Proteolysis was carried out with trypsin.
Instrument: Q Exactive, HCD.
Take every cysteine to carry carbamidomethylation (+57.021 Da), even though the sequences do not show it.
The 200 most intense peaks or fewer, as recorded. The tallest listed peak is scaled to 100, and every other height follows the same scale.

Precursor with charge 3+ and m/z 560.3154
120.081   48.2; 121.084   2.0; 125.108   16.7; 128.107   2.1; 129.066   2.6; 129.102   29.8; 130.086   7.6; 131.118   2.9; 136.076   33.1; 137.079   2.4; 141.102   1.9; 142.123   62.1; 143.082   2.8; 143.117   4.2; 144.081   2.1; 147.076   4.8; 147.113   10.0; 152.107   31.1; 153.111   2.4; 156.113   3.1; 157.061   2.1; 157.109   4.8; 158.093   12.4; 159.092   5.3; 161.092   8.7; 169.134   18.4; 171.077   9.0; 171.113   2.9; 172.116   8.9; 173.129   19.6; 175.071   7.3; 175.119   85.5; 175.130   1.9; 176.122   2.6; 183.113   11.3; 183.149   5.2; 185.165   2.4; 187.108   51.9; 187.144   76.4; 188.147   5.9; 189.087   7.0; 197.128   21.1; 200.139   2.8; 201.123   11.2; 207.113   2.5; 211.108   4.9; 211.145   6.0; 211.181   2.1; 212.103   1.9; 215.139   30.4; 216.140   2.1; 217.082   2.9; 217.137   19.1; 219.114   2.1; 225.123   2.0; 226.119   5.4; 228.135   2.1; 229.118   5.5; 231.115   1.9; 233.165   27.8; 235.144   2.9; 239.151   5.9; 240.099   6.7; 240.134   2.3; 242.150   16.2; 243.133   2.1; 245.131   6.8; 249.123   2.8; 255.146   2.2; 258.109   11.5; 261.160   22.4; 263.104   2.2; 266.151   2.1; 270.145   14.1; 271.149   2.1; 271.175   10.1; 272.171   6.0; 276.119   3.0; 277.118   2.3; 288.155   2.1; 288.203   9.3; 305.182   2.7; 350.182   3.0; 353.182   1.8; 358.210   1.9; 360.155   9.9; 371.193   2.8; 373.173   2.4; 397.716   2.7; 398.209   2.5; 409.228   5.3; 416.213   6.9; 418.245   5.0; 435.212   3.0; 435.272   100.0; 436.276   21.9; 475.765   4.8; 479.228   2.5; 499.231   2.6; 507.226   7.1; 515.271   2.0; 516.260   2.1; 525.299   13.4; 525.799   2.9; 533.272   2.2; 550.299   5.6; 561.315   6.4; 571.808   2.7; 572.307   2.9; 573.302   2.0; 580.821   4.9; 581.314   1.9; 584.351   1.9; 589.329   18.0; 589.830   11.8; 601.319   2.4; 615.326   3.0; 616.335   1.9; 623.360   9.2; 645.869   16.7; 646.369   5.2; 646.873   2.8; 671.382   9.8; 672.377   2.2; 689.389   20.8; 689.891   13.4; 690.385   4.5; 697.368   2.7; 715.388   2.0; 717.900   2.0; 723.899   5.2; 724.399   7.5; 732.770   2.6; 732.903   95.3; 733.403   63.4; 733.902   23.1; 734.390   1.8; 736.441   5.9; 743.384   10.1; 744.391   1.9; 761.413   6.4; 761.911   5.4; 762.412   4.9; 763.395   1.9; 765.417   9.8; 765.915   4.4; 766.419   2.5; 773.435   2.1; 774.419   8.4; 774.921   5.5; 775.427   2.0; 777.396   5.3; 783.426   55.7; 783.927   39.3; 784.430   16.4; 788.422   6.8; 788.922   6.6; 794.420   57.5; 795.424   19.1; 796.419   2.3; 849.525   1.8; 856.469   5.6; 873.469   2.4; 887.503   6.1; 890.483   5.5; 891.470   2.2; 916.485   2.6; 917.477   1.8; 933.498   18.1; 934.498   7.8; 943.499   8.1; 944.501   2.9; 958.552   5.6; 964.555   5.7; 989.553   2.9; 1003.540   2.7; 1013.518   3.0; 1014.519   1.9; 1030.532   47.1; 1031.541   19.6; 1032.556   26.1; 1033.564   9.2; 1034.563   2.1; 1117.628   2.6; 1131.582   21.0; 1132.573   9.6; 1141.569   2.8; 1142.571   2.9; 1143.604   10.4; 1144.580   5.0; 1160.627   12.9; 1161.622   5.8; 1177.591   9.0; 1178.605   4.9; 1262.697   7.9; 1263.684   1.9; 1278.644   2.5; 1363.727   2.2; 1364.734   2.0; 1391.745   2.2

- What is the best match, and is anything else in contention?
  LTSSLQVRPFDFIR
Estimated confidence: 0.99

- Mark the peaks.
  175.12 → y1
288.20 → y2
435.27 → y3
550.30 → y4
697.37 → y5
794.42 → y6
397.72 → y6^2+
475.77 → y7^2+
525.30 → y8^2+
589.33 → y9^2+
645.87 → y10^2+
689.39 → y11^2+
732.90 → y12^2+
783.43 → y13^2+
215.14 → b2
1391.75 → b12
157.11 → y1-18
158.09 → y1-17
271.18 → y2-17
418.25 → y3-17
533.27 → y4-17
777.40 → y6-17
933.50 → y7-17
1032.56 → y8-17
1160.63 → y9-17
580.82 → y9-17^2+
723.90 → y12-18^2+
774.42 → y13-18^2+
197.13 → b2-18
371.19 → b4-18
964.56 → b9-18
187.14 → a2
147.08 → int. SS-28
157.06 → int. SS-18
161.09 → int. TS-28
171.08 → int. TS-18
173.13 → int. SL-28
175.07 → int. SS
183.11 → int. SL-18
189.09 → int. TS
200.14 → int. QV-28
201.12 → int. SL
228.14 → int. QV
233.17 → int. FI-28
242.15 → int. LQ
245.13 → int. PF
258.11 → int. TSS-18
261.16 → int. FI
263.10 → int. FD
270.15 → int. SSL-18
276.12 → int. TSS
288.16 → int. SSL
360.16 → int. PFD
416.21 → int. SSLQ
507.23 → int. PFDF
516.26 → int. RPFD
120.08 → immonium F
121.08 → immonium F isotope
176.12 → y1 isotope
188.15 → a2 isotope
271.15 → int. SSL-18 isotope
436.28 → y3 isotope
525.80 → y8^2+ isotope
589.83 → y9^2+ isotope
646.37 → y10^2+ isotope
646.87 → y10^2+ 2nd isotope
689.89 → y11^2+ isotope
724.40 → y12-18^2+ isotope
733.40 → y12^2+ isotope
733.90 → y12^2+ 2nd isotope
774.92 → y13-18^2+ isotope
775.43 → y13-18^2+ 2nd isotope
783.93 → y13^2+ isotope
784.43 → y13^2+ 2nd isotope
795.42 → y6 isotope
934.50 → y7-17 isotope
1033.56 → y8-17 isotope
1034.56 → y8-17 2nd isotope
1161.62 → y9-17 isotope